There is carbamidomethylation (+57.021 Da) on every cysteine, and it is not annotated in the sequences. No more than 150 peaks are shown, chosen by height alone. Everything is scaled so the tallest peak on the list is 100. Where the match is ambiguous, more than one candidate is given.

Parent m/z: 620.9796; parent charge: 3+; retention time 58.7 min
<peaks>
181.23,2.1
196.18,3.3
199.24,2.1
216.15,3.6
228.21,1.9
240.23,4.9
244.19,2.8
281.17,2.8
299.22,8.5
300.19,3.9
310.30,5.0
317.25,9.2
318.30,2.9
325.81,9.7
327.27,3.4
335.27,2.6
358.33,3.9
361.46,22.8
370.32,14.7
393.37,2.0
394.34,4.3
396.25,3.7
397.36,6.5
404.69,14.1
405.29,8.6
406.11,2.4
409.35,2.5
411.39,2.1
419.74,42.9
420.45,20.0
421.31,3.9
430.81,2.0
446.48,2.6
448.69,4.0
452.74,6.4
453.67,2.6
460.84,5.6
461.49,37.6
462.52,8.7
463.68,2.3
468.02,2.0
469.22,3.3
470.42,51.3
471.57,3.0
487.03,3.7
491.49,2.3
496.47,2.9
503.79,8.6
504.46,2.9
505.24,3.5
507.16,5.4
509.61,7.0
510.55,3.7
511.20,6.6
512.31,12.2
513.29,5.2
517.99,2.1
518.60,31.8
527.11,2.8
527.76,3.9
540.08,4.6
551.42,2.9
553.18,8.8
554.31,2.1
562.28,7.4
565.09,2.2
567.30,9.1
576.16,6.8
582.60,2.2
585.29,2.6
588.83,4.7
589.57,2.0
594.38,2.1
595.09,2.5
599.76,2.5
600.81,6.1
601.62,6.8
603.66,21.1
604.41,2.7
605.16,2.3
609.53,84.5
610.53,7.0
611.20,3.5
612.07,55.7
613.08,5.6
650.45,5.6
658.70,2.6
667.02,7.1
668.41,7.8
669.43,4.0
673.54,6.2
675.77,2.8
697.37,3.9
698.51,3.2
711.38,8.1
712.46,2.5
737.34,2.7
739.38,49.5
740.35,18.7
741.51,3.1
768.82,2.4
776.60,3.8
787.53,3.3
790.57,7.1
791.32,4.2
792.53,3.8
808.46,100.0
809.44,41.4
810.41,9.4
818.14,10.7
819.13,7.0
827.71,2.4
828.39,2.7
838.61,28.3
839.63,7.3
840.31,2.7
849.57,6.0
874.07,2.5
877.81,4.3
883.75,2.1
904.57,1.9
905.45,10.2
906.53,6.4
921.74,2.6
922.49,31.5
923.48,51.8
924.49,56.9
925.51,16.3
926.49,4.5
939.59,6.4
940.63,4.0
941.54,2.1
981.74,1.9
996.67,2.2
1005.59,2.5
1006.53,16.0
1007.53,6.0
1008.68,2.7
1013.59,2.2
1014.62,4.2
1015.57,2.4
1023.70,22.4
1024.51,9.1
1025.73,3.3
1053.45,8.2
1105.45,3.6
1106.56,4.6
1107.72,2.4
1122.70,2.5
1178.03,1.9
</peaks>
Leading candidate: HAPNFTAVTNPTVNSYK
Conf.: 99%
Alternative assignments: none in contention
Modifications: none | Elemental formula: C83H125N23O26 | Explained intensity: 43% | Protein: Glutamine synthetase (HNR31_003263, A0A7W0C079) | Organism: Thermaerobacillus caldiproteolyticus | Residues the ladder does not order: H1-F5, T12-V13, N14-S15, Y16-K17
Fragment matches: 310.30 (y2) | 370.32 (b7^2) | 404.69 (y7^2) | 419.74 (b8^2) | 461.49 (b9-H2O^2 or y8^2) | 470.42 (b9^2) | 511.20 (y4) | 512.31 (y9^2) | 567.30 (b5) | 668.41 (b6) | 669.43 (b6 isotope) | 711.38 (y6) | 712.46 (y6 isotope) | 739.38 (b7) | 740.35 (b7 isotope) | 808.46 (y7) | 809.44 (y7 isotope) | 818.14 (y15-H2O^2) | 838.61 (b8) | 839.63 (b8 isotope) | 905.45 (y8-NH3) | 906.53 (y8-NH3 isotope) | 922.49 (y8) | 939.59 (b9) | 940.63 (b9 isotope) | 1006.53 (y9-NH3) | 1007.53 (y9-NH3 isotope) | 1023.70 (y9) | 1024.51 (y9 isotope) | 1053.45 (b10) | 1122.70 (y10)

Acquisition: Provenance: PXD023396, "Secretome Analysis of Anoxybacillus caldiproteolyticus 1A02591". The sample was taken from Thermaerobacillus caldiproteolyticus. Sample conditions: strain: 1A02591; material: culture supernatant (secretome); medium: casein medium (0.3% casein, 0.2% yeast extract, artificial seawater, pH 7.5); time: 12 h growth at 55°C; extract: TCA/acetone precipitated proteins, trypsin digest; genome: JAEILW000000000. Enzyme: trypsin. The peptide ions were fragmented by CID; the mass spectrometer was LTQ Orbitrap Elite. Fragment tolerance: 0.5 m/z.